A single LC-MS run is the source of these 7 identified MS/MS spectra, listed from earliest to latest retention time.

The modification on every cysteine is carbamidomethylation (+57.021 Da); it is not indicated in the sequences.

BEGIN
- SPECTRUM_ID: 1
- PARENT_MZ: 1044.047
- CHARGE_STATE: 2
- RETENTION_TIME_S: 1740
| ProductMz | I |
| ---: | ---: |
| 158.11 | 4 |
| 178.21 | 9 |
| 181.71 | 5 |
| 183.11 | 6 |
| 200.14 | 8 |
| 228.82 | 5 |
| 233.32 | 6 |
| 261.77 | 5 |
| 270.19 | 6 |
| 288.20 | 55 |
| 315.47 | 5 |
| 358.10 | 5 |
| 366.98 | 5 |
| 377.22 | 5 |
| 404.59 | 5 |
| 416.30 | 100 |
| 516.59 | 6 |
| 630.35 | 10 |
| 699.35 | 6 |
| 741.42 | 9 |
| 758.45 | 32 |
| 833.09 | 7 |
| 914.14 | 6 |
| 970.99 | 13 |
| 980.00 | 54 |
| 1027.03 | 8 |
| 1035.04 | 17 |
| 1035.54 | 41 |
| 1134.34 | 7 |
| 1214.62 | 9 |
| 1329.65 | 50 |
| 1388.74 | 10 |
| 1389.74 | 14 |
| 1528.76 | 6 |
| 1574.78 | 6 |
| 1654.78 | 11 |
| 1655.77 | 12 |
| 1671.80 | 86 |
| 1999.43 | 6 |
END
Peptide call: QVSGGGGRPSFAIDNLDIRK
ID confidence: 90%
Calculated mass: 2086.0919 Da
Observed mass: 2086.079 Da
Ions assigned:
200.14 → a2
270.19 → internal IR
416.30 → y3
699.35 → b8
741.42 → y6-NH3
758.45 → y6
970.99 → b19^2
1035.04 → precursor-H2O^2
1035.54 → precursor-NH3^2
1214.62 → b13
1329.65 → b14
1388.74 → y12
1389.74 → y12 isotope
1654.78 → b17-NH3
1655.77 → b17-NH3 isotope
1671.80 → b17

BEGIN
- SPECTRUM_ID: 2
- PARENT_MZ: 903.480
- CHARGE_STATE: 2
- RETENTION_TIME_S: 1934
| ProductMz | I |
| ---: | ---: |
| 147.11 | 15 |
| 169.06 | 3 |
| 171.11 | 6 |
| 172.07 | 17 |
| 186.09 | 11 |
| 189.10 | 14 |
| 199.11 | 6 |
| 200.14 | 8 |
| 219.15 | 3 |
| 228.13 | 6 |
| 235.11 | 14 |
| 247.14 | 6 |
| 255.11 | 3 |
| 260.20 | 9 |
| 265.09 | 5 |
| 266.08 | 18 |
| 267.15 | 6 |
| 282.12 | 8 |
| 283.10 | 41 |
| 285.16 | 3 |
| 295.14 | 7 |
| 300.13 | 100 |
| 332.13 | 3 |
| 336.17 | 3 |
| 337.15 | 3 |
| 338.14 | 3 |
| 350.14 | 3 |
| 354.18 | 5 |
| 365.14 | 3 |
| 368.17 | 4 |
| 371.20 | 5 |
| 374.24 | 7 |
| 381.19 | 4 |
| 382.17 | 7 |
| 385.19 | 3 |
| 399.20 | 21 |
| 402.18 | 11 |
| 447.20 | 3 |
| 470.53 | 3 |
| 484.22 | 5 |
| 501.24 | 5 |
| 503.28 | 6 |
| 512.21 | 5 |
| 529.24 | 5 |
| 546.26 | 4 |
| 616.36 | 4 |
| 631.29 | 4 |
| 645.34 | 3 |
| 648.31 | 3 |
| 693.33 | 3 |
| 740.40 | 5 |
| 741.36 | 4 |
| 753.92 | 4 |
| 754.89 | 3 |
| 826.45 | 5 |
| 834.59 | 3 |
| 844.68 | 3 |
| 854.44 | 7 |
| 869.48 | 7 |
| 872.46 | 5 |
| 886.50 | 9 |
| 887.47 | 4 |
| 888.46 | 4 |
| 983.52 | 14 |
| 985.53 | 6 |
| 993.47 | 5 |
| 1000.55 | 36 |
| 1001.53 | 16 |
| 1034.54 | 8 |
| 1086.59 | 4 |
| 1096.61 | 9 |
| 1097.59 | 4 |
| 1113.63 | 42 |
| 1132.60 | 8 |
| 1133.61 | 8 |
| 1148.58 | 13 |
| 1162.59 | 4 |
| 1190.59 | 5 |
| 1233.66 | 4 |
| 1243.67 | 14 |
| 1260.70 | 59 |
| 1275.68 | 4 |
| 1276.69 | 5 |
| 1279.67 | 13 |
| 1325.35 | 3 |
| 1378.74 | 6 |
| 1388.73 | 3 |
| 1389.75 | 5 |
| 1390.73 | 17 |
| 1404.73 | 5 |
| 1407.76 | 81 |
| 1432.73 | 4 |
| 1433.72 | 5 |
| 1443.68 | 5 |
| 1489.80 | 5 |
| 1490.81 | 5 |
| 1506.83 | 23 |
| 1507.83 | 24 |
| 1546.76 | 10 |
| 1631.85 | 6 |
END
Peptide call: NGQVFFINNRIENIK
ID confidence: 99%
Calculated mass: 1804.9584 Da
Observed mass: 1804.945 Da
Ions assigned:
147.11 → y1
172.07 → b2
186.09 → internal GQ
200.14 → internal QV-CO
219.15 → internal VF-CO
228.13 → internal QV
247.14 → internal VF
260.20 → y2
267.15 → internal FF-CO
282.12 → b3-H2O
283.10 → b3-NH3
285.16 → internal GQV
295.14 → internal FF
300.13 → b3
371.20 → a4
374.24 → y3
381.19 → b4-H2O
382.17 → b4-NH3
385.19 → internal NNR
399.20 → b4
503.28 → y4
529.24 → b5-NH3
546.26 → b5
616.36 → y5
693.33 → b6
753.92 → y12^2
869.48 → y7-NH3
886.50 → y7
983.52 → y8-NH3
1000.55 → y8
1096.61 → y9-NH3
1113.63 → y9
1190.59 → b10
1243.67 → y10-NH3
1260.70 → y10
1389.75 → y11-H2O
1390.73 → y11-NH3
1404.73 → a12
1407.76 → y11
1432.73 → b12
1433.72 → b12 isotope
1489.80 → y12-NH3
1490.81 → y12-NH3 isotope
1506.83 → y12
1507.83 → y12 isotope
1546.76 → b13

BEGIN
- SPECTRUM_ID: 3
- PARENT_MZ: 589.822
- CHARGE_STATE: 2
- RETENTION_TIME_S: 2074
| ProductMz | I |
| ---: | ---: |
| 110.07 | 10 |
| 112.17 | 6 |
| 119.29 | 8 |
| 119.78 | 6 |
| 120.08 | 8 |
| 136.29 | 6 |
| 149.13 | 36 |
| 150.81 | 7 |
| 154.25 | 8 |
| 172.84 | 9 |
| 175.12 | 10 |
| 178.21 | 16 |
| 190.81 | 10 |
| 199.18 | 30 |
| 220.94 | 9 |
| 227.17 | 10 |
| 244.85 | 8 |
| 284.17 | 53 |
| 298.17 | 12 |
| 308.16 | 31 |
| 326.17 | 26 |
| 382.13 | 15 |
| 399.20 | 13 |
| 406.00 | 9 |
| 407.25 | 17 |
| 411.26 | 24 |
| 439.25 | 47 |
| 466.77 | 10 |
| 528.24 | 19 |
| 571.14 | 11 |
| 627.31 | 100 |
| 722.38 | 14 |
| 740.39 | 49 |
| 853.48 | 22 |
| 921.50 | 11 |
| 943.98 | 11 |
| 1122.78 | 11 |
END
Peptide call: [-17.0265]-QTILIVEDHK
ID confidence: 99%
Calculated mass: 1177.6343 Da
Observed mass: 1177.629 Da
Ions assigned:
110.07 → imm(H)
199.18 → internal IL-CO
227.17 → internal IL
284.17 → y2
298.17 → a3
308.16 → b3-H2O
326.17 → b3
382.13 → internal EDH
399.20 → y3
411.26 → a4
439.25 → b4
528.24 → y4
627.31 → y5
722.38 → y6-H2O
740.39 → y6
853.48 → y7

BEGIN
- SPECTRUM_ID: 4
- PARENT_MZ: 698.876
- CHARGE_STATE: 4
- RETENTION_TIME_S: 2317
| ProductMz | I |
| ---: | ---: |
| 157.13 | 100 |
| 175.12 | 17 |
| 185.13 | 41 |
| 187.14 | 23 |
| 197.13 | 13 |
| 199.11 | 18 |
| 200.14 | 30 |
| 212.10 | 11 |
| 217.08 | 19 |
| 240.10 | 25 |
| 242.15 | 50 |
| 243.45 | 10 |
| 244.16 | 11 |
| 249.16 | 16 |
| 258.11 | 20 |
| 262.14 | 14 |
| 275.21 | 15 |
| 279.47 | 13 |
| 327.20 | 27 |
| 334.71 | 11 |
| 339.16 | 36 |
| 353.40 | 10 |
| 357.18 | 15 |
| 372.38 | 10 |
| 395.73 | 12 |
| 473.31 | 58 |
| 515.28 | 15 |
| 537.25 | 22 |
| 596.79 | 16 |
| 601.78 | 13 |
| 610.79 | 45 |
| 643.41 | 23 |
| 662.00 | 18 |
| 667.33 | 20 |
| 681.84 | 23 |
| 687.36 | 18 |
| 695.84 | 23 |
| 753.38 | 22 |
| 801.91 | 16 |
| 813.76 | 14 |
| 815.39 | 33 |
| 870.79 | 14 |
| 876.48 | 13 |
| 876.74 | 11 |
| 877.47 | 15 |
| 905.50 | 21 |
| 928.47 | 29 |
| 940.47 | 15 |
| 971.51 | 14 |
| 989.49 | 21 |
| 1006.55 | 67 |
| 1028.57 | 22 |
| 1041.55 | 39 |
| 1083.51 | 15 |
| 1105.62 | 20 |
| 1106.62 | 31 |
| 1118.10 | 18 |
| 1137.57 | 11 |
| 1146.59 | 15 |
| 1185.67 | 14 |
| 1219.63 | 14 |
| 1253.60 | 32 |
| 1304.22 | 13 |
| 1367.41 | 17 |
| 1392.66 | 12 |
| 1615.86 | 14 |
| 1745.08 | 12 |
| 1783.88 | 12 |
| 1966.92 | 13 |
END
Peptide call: ALGLFGTEITRYDHLVTFDGLPTKK
ID confidence: 90%
Calculated mass: 2791.4909 Da
Observed mass: 2791.475 Da
Ions assigned:
157.13 → a2
185.13 → b2
242.15 → b3
275.21 → y2
327.20 → internal PTK
473.31 → y4
643.41 → y6
905.50 → y8
1006.55 → y9
1105.62 → y10
1219.63 → y21^2

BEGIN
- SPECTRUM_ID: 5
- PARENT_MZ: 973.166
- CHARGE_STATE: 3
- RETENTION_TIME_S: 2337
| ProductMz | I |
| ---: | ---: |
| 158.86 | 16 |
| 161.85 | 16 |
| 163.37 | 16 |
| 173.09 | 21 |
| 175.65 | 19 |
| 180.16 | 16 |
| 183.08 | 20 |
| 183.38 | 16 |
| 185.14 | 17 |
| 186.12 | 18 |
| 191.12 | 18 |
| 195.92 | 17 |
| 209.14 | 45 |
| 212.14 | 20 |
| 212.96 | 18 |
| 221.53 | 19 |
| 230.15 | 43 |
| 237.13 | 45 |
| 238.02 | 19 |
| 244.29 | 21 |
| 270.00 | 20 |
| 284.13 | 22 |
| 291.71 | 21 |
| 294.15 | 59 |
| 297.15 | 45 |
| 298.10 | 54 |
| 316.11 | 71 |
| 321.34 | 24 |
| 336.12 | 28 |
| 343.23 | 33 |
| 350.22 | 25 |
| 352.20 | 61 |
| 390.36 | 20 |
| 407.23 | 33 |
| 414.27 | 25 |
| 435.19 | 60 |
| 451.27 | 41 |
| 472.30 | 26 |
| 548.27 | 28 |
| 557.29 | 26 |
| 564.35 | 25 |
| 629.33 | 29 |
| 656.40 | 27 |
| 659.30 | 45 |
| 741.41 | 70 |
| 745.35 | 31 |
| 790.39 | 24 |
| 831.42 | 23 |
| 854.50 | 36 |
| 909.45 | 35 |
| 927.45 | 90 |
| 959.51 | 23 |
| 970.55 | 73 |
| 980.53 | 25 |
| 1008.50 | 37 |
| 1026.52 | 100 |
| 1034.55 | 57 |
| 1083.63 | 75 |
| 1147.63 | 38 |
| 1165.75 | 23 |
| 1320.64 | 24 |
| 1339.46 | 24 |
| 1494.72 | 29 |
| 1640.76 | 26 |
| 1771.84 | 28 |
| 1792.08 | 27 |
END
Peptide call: EADFITLHVPAQDGYIIGEKELAIM[+15.9949]K
ID confidence: 90%
Calculated mass: 2916.4943 Da
Observed mass: 2916.476 Da
Ions assigned:
173.09 → a2
183.08 → b2-H2O
230.15 → y2-CH4SO
294.15 → y2
297.15 → internal PAQ
298.10 → b3-H2O
316.11 → b3
336.12 → internal DGY
343.23 → y3-CH4SO
350.22 → internal LHV
352.20 → internal TLH
407.23 → y3
414.27 → y4-CH4SO
451.27 → internal TLHV
656.40 → y6-CH4SO
659.30 → b6-H2O
790.39 → b7
909.45 → b8-H2O
927.45 → b8
970.55 → y9-CH4SO
1008.50 → b9-H2O
1026.52 → b9
1034.55 → y9
1083.63 → y10-CH4SO
1147.63 → y10
1494.72 → b14
1640.76 → b15-NH3

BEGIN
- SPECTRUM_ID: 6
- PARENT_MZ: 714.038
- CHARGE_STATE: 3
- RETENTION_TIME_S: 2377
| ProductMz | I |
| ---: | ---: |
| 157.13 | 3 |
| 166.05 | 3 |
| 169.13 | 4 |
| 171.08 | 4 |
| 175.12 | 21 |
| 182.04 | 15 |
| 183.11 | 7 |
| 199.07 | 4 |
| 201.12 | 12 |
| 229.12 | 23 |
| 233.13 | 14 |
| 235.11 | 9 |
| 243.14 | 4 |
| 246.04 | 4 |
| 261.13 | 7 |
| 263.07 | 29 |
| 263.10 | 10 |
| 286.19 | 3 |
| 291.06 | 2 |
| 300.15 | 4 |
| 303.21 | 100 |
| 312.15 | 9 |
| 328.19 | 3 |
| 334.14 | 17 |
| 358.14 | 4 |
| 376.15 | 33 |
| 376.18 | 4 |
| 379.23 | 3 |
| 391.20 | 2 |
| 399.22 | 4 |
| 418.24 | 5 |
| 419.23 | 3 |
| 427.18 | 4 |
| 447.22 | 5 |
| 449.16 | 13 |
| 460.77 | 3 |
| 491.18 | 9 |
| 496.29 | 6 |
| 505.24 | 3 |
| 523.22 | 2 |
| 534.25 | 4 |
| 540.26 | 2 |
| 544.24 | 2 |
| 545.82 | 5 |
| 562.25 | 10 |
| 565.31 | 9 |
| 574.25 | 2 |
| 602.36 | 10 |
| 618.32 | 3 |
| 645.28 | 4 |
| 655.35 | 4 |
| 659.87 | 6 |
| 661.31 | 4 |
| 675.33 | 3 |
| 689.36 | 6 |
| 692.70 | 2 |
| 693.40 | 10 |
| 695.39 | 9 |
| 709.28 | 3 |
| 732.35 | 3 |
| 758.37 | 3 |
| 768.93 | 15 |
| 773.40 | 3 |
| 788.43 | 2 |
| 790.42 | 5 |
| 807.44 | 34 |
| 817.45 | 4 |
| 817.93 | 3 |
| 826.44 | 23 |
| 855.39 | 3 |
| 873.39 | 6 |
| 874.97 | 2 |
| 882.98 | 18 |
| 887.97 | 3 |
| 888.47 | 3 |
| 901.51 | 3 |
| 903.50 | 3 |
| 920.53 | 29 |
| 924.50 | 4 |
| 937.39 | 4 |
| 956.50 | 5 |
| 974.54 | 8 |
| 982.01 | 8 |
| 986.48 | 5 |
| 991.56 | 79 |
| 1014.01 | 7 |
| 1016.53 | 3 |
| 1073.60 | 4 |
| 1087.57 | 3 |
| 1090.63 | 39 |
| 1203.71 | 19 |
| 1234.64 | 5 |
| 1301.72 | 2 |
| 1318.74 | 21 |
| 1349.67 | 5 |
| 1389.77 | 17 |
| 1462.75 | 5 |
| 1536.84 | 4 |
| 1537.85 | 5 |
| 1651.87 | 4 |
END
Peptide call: IDM[+15.9949]LDFADLVALNKFDKR
ID confidence: 99%
Calculated mass: 2139.1034 Da
Observed mass: 2139.092 Da
Ions assigned:
175.12 → y1
201.12 → a2
229.12 → b2
233.13 → internal M[+15.9949]L-CO
235.11 → internal DF-CO
243.14 → internal NK
261.13 → internal M[+15.9949]L
263.07 → internal DM[+15.9949]
263.10 → internal DF
286.19 → y2-NH3
300.15 → internal ADL
303.21 → y2
312.15 → b3-CH4SO
328.19 → internal DLV
334.14 → internal DFA
358.14 → b3-H2O
376.15 → b3
376.18 → internal LDF
391.20 → internal KFD
399.22 → internal ADLV
418.24 → y3
447.22 → internal LDFA
449.16 → internal DFAD
460.77 → y7^2
491.18 → internal DM[+15.9949]LD
496.29 → y8^2
505.24 → internal NKFD
523.22 → internal M[+15.9949]LDF
540.26 → b5-CH4SO
545.82 → y9^2
565.31 → y4
602.36 → y10^2
659.87 → y11^2
692.70 → precursor-CH4SO^3
693.40 → y5
695.39 → y12^2
758.37 → b7-CH4SO
768.93 → y13^2
790.42 → y6-NH3
807.44 → y6
817.93 → y14-NH3^2
826.44 → y14^2
873.39 → b8-CH4SO
882.98 → y15^2
903.50 → y7-NH3
920.53 → y7
924.50 → y16-CH4SO^2
937.39 → b8
956.50 → y16^2
974.54 → y8-NH3
982.01 → y17-CH4SO^2
986.48 → b9-CH4SO
991.56 → y8
1014.01 → y17^2
1073.60 → y9-NH3
1090.63 → y9
1203.71 → y10
1301.72 → y11-NH3
1318.74 → y11
1389.77 → y12
1536.84 → y13
1537.85 → y13 isotope
1651.87 → y14

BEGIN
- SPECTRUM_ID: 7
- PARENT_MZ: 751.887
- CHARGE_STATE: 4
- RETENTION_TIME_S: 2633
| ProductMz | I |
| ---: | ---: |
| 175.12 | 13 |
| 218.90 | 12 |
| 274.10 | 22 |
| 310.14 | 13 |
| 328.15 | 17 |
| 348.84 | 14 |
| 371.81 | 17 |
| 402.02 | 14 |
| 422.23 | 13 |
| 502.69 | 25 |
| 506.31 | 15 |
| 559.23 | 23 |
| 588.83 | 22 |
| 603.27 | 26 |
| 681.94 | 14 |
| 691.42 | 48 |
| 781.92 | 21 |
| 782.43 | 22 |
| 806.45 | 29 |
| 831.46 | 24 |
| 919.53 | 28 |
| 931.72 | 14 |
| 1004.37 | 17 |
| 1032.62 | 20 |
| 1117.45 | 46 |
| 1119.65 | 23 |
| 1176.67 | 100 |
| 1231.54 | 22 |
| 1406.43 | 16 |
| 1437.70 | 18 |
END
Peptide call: LPM[+15.9949]HQSYDELIVGDTIGSLIDKGFLAR
ID confidence: 90%
Calculated mass: 3003.5376 Da
Observed mass: 3003.519 Da
Ions assigned:
175.12 → y1
274.10 → internal GDT
506.31 → y4
559.23 → b9^2
588.83 → y11^2
691.42 → y6
781.92 → y15^2
782.43 → y15^2 isotope
806.45 → y7
831.46 → y16^2
919.53 → y8
1032.62 → y9
1117.45 → b9
1119.65 → y10
1176.67 → y11
1437.70 → y26-NH3^2

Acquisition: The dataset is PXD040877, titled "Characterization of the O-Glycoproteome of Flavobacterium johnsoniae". Organism: Flavobacterium johnsoniae UW101. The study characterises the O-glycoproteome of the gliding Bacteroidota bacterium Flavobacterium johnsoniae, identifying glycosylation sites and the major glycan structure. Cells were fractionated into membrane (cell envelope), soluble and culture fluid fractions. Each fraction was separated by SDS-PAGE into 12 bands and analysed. Recorded for this sample: strain: UW101; material: soluble fraction; extract: SDS-PAGE gel bands, trypsin digest. Cleavage enzyme: trypsin. The data come from Orbitrap Fusion Lumos.